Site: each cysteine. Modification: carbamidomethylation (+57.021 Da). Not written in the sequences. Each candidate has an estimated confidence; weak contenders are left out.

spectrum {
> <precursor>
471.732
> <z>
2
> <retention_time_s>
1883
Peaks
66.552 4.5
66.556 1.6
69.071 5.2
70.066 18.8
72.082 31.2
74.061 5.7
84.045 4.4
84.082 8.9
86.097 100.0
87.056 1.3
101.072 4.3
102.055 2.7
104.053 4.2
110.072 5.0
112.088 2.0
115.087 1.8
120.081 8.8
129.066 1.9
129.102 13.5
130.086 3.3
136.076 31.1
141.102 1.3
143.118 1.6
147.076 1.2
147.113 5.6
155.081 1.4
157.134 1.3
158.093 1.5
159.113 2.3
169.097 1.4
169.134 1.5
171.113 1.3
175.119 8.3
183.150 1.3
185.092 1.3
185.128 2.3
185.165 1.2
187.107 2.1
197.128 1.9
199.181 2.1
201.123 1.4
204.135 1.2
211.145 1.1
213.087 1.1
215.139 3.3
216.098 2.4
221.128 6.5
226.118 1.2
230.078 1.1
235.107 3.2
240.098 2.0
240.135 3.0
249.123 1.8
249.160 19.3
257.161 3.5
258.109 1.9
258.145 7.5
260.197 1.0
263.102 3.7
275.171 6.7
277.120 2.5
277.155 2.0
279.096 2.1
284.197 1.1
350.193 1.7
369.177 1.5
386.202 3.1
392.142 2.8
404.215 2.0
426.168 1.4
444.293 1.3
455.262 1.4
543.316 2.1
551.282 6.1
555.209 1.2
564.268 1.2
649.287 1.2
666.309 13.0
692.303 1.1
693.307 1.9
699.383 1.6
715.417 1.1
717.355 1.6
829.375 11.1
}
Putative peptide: IYDFEQK (prob. 99%)
PTMs: none | Chemical formula: C44H63N9O14 | Intensity explained: 64% | Bonds covered: 6 of 6 | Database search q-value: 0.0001 | Species: Myxococcus xanthus | Neutral mass: 941.449 Da
Explained peaks: imm. E-H2O = 84.045 | imm. K-NH3 = 84.082 | imm. L/I = 86.097 | imm. Q = 101.072 | imm. E = 102.055 | imm. F = 120.081 | y1-H2O = 129.102 | y1-NH3 = 130.086 | imm. Y = 136.076 | y1 = 147.113 | DF-CO internal = 235.107 | EQ-H2O internal = 240.098 | FE-CO internal = 249.123 | a2 = 249.160 | y2-H2O = 257.161 | EQ internal = 258.109 | y2-NH3 = 258.145 | DF internal = 263.102 | y2 = 275.171 | FE internal = 277.120 | b2 = 277.155 | YD internal = 279.096 | y3-H2O = 386.202 | DFE internal = 392.142 | y3 = 404.215 | YDF internal = 426.168 | y4 = 551.282 | YDFE internal = 555.209 | y5-NH3 = 649.287 | y5 = 666.309 | y6 = 829.375

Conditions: The biological source of the sample is Myxococcus xanthus DK 1622. Sample details: strain: DK1622 derivative. Digestion enzyme: trypsin. Measurements were performed with Q Exactive as the instrument.